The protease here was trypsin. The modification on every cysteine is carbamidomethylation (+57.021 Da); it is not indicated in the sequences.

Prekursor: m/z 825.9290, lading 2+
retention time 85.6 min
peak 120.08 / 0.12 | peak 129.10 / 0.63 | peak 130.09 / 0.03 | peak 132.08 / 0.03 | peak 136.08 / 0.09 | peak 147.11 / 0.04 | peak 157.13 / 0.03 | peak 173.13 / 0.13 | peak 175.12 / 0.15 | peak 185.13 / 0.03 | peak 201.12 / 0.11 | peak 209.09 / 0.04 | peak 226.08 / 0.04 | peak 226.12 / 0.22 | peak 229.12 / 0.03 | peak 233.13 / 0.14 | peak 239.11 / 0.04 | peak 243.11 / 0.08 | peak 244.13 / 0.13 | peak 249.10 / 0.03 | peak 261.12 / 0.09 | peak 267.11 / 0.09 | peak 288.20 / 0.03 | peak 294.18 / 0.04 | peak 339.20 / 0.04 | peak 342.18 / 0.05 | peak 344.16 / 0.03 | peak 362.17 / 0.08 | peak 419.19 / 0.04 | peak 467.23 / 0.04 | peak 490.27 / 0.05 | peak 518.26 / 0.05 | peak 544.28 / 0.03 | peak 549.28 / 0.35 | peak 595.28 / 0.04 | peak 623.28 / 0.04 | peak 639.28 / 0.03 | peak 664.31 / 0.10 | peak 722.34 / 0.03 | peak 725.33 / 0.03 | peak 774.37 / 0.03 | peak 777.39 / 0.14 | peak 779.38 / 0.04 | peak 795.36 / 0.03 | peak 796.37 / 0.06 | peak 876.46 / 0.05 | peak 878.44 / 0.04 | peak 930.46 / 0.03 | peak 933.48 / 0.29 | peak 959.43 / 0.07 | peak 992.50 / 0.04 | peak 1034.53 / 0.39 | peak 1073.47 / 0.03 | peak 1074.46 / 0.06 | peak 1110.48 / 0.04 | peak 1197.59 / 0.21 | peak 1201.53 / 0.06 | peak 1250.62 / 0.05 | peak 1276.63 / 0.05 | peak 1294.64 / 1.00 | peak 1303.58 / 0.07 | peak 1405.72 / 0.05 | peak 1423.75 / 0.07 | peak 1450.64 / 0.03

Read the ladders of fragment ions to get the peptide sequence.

The 2+ precursor at m/z 825.9290 corresponds to a neutral mass of 1649.843 Da.

The y ions, taken from the C-terminus, build up from water plus a proton (19.018):
y1 175.12: +156.10 = R
y2 288.20: +113.08 = L/I
y4 549.28: +261.08 = perhaps C(+57.02) + T, or M(+15.99) + N (order unknown)
y5 664.31: +115.03 = D
y6 777.39: +113.08 = L/I
y7 876.46: +99.07 = V
y8 933.48: +57.02 = G
y9 1034.53: +101.05 = T
y10 1197.59: +163.06 = Y
y11 1294.64: +97.05 = P
End of the y ladder to MH+: 356.21 = a gap that this step does not resolve

These steps get as far as <gap 356.21>PYTGVLD<gap 261.08>LR, leaving the gaps open. Any L could be I.

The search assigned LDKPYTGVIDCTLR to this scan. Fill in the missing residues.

356.21 Da is LDK, whose residues add up to 356.206.
261.08 Da is C[Carbamidomethyl]T, whose residues add up to 261.078.
Peptide mass: 1649.845 Da (calculated).

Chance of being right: 0.99
Peak labels: immonium Y = 136.08; y1 = 175.12; a2 = 201.12; b2 = 229.12; int. PY-CO = 233.13; int. DK = 244.13; int. PY = 261.12; y2 = 288.20; b3-H2O = 339.20; int. PYTG = 419.19; int. KPYT = 490.27; int. PYTGV = 518.26; y4 = 549.28; y5 = 664.31; y6 = 777.39; y7 = 876.46; y8 = 933.48; y9 = 1034.53; y10 = 1197.59; y11-H2O = 1276.63; y11 = 1294.64; y12-NH3 = 1405.72